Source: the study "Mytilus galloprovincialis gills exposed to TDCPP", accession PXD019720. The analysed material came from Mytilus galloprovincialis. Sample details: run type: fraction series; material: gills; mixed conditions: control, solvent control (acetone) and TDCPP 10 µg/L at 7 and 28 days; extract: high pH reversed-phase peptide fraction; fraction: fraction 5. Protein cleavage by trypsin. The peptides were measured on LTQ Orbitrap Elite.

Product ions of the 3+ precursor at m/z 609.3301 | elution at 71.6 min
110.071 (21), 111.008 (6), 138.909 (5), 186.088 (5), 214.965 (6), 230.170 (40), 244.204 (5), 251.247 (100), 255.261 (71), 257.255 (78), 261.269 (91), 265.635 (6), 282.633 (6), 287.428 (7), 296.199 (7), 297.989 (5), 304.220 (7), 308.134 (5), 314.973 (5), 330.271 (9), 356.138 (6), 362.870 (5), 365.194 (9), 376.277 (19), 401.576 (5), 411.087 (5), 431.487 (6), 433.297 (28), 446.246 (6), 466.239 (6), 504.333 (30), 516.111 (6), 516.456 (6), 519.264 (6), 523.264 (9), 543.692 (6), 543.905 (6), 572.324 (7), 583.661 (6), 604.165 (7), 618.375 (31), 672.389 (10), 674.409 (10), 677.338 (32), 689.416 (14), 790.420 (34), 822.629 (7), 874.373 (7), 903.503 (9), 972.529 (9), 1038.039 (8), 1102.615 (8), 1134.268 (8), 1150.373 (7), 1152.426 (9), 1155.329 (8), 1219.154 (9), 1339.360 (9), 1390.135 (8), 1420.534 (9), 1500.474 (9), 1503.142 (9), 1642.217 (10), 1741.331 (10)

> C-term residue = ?
Lysine [K].

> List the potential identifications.
LNHTGPGILSM(ox)ANAGK(tmt) [0.99]

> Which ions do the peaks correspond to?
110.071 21 imm(H)
111.008 6 ?
138.909 5 ?
186.088 5 ?
214.965 6 ?
230.170 40 whole tag
244.204 5 ?
251.247 100 ?
255.261 71 ?
257.255 78 ?
261.269 91 ?
265.635 6 ?
282.633 6 ?
287.428 7 ?
296.199 7 ?
297.989 5 ?
304.220 7 ?
308.134 5 ?
314.973 5 ?
330.271 9 ?
356.138 6 ?
362.870 5 ?
365.194 9 b3
376.277 19 y1
401.576 5 ?
411.087 5 ?
431.487 6 ?
433.297 28 y2
446.246 6 ?
466.239 6 b4
504.333 30 y3
516.111 6 ?
516.456 6 ?
519.264 6 ?
523.264 9 b5
543.692 6 ?
543.905 6 ?
572.324 7 ?
583.661 6 ?
604.165 7 ?
618.375 31 y4
672.389 10 y5-NH3
674.409 10 ?
677.338 32 b7
689.416 14 y5
790.420 34 b8
822.629 7 ?
874.373 7 ?
903.503 9 b9
972.529 9 b10-H2O
1038.039 8 ?
1102.615 8 ?
1134.268 8 ?
1150.373 7 ?
1152.426 9 ?
1155.329 8 ?
1219.154 9 ?
1339.360 9 ?
1390.135 8 ?
1420.534 9 ?
1500.474 9 ?
1503.142 9 ?
1642.217 10 ?
1741.331 10 ?

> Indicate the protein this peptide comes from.
Peptidyl-prolyl cis-trans isomerase (MGAL_10B026660, A0A8B6BIH5), residues 104 to 119.